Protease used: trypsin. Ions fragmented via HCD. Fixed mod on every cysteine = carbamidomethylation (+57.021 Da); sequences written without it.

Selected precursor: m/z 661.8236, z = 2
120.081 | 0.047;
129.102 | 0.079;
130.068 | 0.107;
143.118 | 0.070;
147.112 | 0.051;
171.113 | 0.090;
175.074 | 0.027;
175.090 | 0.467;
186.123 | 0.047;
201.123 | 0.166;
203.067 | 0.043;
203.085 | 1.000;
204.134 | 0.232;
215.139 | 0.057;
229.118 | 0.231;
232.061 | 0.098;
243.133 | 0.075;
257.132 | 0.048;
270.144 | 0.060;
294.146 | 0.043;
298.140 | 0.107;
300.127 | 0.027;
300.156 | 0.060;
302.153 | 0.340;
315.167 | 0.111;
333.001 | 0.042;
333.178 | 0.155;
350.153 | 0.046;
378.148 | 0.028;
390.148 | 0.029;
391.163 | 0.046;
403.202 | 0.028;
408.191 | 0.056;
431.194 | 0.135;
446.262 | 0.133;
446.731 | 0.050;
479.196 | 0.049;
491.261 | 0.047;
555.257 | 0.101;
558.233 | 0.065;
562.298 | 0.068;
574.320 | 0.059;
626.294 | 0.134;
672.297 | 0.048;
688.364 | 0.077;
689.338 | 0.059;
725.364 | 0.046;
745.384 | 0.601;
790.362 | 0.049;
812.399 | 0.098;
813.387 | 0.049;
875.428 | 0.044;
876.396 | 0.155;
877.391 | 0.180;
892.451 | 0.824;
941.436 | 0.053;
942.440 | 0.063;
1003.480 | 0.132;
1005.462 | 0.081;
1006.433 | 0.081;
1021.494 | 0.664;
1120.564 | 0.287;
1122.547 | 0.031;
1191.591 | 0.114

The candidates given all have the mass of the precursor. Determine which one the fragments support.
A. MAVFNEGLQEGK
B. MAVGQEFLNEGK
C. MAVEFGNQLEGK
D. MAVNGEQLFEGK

C, MAVEFGNQLEGK.

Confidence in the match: firm
Assigned peaks: F immonium 120.081; y1-H2O 129.102; int AV-CO 143.118; y1 147.112; int AV 171.113; a2 175.090; y2-H2O 186.123; int VE-CO 201.123; b2 203.085; y2 204.134; int LE-CO 215.139; int VE 229.118; int LE 243.133; int AVE 300.156; b3 302.153; y3-H2O 315.167; y3 333.178; a4 403.202; b4 431.194; y4 446.262; y8^2 446.731; y5 574.320; y6 688.364; y7 745.384; y8-NH3 875.428; b8 877.391; y8 892.451; y9-H2O 1003.480; y9 1021.494; y10 1120.564; y11 1191.591